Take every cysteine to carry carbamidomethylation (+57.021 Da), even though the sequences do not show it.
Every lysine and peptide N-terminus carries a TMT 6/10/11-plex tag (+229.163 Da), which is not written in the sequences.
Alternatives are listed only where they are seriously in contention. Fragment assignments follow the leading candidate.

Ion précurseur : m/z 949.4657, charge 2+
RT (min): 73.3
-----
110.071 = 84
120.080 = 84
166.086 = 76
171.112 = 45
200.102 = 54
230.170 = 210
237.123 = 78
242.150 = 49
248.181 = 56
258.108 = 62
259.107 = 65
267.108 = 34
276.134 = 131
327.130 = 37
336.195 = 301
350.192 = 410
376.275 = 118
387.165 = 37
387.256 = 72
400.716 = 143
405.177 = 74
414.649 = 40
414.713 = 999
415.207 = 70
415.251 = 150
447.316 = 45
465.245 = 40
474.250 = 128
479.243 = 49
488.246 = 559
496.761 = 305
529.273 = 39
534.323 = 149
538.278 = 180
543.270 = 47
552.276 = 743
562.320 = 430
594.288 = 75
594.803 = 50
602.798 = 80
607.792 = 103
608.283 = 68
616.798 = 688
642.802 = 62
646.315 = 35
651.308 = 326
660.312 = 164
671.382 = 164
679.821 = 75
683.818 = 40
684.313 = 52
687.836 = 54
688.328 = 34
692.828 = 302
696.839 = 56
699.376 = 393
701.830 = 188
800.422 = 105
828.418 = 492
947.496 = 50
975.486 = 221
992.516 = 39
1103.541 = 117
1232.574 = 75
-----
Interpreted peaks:
m/z 110.071: imm(H)
m/z 120.080: imm(F)
m/z 166.086: y1
m/z 171.112: IG internal
m/z 200.102: GAA internal
m/z 230.170: cleaved tag
m/z 237.123: y2
m/z 242.150: IGA internal
m/z 258.108: QE internal
m/z 267.108: HE internal
m/z 276.134: QF internal
m/z 387.165: EFQ-H2O internal
m/z 387.256: a2
m/z 405.177: EFQ internal
m/z 415.251: b2
m/z 534.323: a3
m/z 543.270: b7-H2O++
m/z 552.276: b7++
m/z 562.320: b3
m/z 607.792: b8-H2O++
m/z 608.283: b8-NH3++
m/z 616.798: b8++
m/z 651.308: b9-H2O++
m/z 660.312: b9++
m/z 671.382: a4
m/z 699.376: b4
m/z 701.830: b10-H2O++
m/z 800.422: a5
m/z 828.418: b5
m/z 947.496: a6
m/z 975.486: b6
m/z 1103.541: b7
Proposed sequence: GQFHEFQESTIGAAF
Confidence in the match: 99%
Also possible: none close
Mods: only the fixed ones | Monoisotopic mass: 1896.9209 Da

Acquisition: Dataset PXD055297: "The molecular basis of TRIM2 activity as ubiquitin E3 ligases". The study covers Homo sapiens and Mus musculus. Recorded for this sample: method: TMT isobaric labelling, high pH reversed-phase fractionation, nanoLC-MS/MS DDA; fraction: fraction 10. Peptides were produced with trypsin as the protease. Fragmentation type: HCD.